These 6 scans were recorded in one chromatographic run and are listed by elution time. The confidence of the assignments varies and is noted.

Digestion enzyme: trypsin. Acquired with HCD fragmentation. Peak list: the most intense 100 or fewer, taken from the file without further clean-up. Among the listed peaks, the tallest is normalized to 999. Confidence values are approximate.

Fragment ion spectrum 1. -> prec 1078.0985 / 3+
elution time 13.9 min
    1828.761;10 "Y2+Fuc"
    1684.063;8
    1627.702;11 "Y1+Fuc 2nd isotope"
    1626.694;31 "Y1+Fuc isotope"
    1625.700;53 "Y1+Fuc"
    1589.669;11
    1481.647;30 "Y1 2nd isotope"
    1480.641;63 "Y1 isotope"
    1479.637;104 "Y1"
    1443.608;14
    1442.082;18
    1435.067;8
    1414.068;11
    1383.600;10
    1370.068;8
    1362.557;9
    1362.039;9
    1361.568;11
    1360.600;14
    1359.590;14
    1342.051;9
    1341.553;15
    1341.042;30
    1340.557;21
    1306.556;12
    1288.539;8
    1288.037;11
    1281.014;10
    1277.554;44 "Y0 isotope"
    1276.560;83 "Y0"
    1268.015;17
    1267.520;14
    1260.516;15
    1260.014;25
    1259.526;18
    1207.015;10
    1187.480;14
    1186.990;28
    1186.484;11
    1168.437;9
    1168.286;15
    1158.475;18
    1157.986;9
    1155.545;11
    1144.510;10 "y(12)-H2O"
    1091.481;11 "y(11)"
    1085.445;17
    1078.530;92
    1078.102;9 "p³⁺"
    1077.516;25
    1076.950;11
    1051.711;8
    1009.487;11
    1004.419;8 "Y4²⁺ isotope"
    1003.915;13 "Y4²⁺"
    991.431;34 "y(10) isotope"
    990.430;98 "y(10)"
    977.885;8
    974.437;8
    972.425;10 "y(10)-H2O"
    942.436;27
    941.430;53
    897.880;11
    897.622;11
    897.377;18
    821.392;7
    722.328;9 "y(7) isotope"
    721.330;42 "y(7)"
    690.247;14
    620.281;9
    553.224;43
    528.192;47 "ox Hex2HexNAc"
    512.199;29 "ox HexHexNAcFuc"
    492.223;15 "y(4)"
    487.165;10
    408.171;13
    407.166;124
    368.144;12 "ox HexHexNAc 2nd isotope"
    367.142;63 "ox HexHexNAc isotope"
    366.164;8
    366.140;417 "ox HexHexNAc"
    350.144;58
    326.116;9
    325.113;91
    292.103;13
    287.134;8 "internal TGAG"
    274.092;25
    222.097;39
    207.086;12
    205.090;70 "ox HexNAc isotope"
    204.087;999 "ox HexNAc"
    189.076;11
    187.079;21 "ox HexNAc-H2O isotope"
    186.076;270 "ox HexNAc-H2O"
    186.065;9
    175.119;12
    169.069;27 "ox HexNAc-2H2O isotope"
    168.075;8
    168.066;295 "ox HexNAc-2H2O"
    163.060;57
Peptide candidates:
1. NATPGDTGAGC(cam)QK with an N-glycan of about 1956 Da, composition not settled, probability 0.90

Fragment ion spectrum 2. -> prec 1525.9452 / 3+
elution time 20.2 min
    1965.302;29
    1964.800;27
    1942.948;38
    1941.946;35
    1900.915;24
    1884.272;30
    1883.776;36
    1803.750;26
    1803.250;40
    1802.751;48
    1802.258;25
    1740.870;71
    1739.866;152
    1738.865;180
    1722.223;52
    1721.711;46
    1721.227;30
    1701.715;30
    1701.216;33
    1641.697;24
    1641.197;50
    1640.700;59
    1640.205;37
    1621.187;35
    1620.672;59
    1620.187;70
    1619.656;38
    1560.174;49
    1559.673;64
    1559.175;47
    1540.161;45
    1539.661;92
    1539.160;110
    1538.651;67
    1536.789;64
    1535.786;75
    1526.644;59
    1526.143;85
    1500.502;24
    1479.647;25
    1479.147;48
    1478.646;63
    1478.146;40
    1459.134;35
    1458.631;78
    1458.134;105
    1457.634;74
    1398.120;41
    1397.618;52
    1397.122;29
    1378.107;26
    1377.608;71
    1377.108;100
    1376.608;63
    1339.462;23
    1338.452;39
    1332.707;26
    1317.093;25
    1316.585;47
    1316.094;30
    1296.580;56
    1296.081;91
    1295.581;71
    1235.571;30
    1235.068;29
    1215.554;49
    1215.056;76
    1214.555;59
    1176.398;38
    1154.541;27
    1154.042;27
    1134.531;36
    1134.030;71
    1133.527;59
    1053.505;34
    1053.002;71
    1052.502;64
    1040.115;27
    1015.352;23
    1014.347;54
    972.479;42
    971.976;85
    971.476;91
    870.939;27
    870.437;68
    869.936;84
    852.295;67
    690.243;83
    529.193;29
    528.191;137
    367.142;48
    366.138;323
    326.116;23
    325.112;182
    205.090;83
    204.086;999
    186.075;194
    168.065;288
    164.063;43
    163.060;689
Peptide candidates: no peptide assigned

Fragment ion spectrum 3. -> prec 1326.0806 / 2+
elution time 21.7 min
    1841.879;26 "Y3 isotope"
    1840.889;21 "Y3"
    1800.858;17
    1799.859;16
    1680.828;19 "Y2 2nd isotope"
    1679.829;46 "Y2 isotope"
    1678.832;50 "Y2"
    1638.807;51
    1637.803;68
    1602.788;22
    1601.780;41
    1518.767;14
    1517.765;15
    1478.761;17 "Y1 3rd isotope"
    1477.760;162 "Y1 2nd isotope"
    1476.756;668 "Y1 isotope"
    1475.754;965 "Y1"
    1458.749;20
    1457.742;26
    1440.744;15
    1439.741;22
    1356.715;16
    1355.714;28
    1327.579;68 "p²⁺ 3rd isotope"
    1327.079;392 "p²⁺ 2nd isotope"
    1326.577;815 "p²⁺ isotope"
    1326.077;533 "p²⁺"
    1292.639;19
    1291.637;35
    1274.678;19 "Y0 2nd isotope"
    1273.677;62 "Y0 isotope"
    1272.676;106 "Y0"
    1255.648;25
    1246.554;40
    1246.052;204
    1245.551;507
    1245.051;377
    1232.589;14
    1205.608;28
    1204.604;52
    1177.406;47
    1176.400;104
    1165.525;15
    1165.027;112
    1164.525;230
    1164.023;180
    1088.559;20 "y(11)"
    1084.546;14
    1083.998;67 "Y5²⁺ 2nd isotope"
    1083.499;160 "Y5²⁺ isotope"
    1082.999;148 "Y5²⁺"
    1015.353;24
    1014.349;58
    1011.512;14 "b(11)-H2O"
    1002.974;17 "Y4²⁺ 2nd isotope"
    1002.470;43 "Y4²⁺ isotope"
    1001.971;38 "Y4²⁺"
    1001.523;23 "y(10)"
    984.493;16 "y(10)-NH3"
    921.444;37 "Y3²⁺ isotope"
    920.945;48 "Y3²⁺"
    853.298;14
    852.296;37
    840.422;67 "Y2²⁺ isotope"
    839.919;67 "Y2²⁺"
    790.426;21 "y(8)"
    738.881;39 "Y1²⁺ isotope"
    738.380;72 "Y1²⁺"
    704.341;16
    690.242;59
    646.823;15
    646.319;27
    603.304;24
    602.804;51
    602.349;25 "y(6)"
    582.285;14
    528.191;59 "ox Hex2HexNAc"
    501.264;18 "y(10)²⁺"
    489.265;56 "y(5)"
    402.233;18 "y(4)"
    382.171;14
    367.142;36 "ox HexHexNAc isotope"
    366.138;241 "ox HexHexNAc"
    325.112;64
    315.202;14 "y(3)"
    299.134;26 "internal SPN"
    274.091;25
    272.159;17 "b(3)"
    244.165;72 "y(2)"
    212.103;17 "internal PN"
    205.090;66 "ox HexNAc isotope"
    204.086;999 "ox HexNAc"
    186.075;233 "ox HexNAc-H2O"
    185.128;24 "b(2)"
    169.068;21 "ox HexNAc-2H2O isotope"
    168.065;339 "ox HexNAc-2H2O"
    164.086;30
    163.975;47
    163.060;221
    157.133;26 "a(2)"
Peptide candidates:
1. ALSPNSTISSAPK with an N-glycan of about 1378 Da, composition not settled, probability 0.90

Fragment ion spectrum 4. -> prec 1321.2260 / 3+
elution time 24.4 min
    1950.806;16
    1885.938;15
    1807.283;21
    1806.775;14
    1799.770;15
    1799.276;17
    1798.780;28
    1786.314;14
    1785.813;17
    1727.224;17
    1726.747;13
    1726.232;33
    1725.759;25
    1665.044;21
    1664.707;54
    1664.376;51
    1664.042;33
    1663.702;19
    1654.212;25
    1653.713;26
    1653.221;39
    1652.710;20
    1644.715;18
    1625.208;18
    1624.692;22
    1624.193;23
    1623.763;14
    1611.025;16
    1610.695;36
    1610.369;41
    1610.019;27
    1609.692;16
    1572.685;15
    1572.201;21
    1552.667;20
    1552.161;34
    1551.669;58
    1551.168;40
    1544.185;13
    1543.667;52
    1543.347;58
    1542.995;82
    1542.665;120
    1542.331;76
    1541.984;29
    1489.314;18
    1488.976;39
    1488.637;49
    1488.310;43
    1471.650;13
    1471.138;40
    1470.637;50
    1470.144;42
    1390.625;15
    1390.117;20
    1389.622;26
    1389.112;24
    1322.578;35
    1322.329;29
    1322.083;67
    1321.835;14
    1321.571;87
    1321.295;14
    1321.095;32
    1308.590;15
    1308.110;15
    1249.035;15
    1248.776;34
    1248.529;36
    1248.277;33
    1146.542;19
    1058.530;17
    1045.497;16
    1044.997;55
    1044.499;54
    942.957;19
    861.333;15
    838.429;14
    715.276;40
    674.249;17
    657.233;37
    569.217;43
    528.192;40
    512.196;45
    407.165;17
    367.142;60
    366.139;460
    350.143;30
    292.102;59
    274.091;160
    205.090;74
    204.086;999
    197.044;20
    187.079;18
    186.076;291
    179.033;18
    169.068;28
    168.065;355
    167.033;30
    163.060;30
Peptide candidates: no peptide assigned

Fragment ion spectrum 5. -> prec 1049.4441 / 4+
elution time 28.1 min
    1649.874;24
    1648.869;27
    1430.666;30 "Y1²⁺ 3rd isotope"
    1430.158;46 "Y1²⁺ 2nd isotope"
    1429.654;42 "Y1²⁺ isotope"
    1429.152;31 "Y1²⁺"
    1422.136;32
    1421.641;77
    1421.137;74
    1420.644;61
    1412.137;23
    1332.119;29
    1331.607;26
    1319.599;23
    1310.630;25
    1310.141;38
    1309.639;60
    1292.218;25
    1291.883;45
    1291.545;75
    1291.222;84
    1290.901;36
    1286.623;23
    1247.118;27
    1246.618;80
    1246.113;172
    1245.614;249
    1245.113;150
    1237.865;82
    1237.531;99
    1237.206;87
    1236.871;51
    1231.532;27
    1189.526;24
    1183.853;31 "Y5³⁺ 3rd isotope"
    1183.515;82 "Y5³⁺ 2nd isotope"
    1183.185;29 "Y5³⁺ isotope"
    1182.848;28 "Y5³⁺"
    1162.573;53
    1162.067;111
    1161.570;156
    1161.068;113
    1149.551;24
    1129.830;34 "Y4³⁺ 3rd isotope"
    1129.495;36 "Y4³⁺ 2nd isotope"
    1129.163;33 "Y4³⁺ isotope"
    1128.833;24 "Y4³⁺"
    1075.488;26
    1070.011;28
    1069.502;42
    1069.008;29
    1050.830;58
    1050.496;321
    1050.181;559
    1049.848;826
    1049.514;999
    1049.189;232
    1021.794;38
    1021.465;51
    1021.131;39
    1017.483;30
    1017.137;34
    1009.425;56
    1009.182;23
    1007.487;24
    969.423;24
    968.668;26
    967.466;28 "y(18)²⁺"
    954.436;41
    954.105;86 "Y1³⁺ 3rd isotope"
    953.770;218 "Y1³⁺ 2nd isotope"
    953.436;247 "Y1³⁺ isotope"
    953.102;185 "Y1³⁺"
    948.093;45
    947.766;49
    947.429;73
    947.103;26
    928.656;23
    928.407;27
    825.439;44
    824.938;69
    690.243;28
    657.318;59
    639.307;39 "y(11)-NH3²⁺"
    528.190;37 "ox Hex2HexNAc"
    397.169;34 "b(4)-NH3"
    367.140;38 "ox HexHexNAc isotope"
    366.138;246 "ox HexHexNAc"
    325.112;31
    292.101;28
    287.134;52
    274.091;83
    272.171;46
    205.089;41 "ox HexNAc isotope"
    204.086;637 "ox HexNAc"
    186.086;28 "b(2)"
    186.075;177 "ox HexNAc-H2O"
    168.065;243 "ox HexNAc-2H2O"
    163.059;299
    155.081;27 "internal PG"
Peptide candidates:
1. QGIDFC(cam)PGQNVSGVTTHNLEDHTK carrying about 1541 Da of N-glycan of unsettled composition, probability 0.90

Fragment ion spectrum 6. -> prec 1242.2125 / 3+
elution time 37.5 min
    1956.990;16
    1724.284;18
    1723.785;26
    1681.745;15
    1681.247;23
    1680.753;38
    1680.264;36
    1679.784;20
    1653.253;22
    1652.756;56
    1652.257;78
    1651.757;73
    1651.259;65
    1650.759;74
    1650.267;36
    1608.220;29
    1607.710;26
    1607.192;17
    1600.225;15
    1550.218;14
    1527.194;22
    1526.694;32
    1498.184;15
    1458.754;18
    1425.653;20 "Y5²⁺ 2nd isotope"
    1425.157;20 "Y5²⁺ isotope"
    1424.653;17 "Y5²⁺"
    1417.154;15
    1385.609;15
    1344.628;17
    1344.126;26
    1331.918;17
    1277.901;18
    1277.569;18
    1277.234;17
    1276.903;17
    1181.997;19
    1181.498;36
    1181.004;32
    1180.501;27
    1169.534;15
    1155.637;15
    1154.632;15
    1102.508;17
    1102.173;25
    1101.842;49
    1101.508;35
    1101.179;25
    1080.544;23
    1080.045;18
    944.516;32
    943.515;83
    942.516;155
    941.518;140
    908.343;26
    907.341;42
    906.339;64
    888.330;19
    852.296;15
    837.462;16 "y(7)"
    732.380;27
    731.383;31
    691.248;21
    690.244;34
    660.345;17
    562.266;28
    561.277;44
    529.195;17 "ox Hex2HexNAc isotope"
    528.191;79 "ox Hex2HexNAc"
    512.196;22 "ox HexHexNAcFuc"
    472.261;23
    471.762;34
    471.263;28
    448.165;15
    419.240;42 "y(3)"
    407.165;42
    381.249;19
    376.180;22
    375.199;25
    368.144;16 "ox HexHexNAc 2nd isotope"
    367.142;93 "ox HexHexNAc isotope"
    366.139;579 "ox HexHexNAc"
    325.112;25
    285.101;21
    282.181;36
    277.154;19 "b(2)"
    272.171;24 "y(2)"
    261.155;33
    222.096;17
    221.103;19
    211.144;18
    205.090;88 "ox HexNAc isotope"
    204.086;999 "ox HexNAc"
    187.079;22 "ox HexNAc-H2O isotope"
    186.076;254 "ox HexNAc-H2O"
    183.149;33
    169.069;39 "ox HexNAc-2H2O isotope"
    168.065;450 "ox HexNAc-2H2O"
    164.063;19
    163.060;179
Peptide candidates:
1. IYVLDGTQN(HexNAc4Hex5Fuc1)DTAFVFPR, probability 0.90
Elemental formula: C158H246N26O76